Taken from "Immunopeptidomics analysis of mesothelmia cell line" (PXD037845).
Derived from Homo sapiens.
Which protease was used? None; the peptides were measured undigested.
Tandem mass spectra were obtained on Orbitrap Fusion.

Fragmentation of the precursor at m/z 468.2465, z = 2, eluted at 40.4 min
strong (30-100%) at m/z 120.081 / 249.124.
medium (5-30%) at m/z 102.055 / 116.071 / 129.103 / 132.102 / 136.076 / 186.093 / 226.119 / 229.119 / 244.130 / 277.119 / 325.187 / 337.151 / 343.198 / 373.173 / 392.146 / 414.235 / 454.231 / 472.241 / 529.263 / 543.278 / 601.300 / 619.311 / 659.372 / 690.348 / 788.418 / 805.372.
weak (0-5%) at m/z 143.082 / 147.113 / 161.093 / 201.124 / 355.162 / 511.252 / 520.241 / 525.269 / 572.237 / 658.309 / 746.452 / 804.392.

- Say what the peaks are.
  imm. E at 102.055 | imm. F at 120.081 | y1+ at 132.102 | y2-NH3+ at 229.119 | internal DK at 244.130 | a2+ at 249.124 | b2+ at 277.119 | internal DKV at 343.198 | internal EDK-H2O at 355.162 | internal EDK at 373.173 | b3+ at 392.146 | internal DKVA at 414.235 | internal EDKV at 472.241 | b4+ at 520.241 | b5-H2O+ at 601.300 | b5+ at 619.311 | y6+ at 659.372 | b6+ at 690.348 | y7+ at 788.418 | b7+ at 804.392

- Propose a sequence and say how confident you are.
  1. FEDKVANI [0.99]

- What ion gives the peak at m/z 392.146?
  It is b3+ at m/z 392.146: the first 3 residues (FED), charge 1+.